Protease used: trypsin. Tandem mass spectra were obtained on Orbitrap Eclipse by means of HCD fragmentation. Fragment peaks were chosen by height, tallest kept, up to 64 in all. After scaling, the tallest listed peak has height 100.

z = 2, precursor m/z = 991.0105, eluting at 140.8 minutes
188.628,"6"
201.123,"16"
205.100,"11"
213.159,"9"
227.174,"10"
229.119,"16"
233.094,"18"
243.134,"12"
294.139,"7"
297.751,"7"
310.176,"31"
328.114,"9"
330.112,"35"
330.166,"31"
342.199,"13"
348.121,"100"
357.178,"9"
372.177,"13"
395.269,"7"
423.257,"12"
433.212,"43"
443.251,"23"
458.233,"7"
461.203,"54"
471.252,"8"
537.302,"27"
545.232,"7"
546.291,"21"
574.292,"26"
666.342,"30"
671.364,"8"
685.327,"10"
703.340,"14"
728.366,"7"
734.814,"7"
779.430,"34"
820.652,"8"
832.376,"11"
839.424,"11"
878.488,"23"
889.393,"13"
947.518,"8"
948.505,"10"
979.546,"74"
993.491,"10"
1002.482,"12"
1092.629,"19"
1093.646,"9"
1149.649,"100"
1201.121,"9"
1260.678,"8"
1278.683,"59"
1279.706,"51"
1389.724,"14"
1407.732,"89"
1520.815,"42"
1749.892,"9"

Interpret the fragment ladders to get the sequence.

The precursor at m/z 991.0105, charge 2+, has a neutral mass of 1980.006 Da.

Start at 19.018 (water plus a proton) and follow the y series from the C-terminus:
y2 310.176: +291.158 = a gap that fits K + Y (order open)
y3 423.257: +113.081 = L/I
y4 537.302: +114.045 = N
y5 666.342: +129.040 = E
y6 779.430: +113.088 = L/I
y7 878.488: +99.058 = V
y8 979.546: +101.058 = T
y9 1092.629: +113.083 = L/I
y10 1149.649: +57.020 = G
y11 1278.683: +129.034 = E
y12 1407.732: +129.049 = E
y13 1520.815: +113.083 = L/I
Between the last y ion and the whole peptide (MH+): 460.20 = residues left unassigned

b ladder as read from the N-terminus, with a proton (1.007) as the base:
b2 233.094: +232.087 = a gap that fits M + T (order open)
b3 348.121: +115.027 = D
b4 461.203: +113.082 = L/I
b5 574.292: +113.089 = L/I
b6 703.340: +129.048 = E
b7 832.376: +129.036 = E
b8 889.393: +57.017 = G
b9 1002.482: +113.089 = L/I

From these steps alone: <232.087>DLLEEGLTVLENL<291.158>. L = Leu or Ile.

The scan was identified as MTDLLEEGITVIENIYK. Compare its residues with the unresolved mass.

232.087 Da is MT, whose residues add up to 232.088.
291.158 Da is YK, whose residues add up to 291.158.
The peptide's calculated mass is 1980.013 Da.

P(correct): 99%
Peak identities: 201.123 internal-TV, 205.100 a2, 213.159 internal-VI, 227.174 internal-LL, 229.119 internal-DL, 233.094 b2, 243.134 internal-LE, 310.176 y2, 330.112 b3-H2O, 330.166 internal-TDL, 342.199 internal-DLL, 348.121 b3, 357.178 internal-IEN, 372.177 internal-LEE, 423.257 y3, 433.212 a4, 443.251 internal-TDLL, 461.203 b4, 537.302 y4, 546.291 a5, 574.292 b5, 666.342 y5, 685.327 b6-H2O, 703.340 b6, 779.430 y6, 832.376 b7, 878.488 y7, 889.393 b8, 979.546 y8, 1002.482 b9, 1092.629 y9, 1149.649 y10, 1260.678 y11-H2O, 1278.683 y11, 1389.724 y12-H2O, 1407.732 y12, 1520.815 y13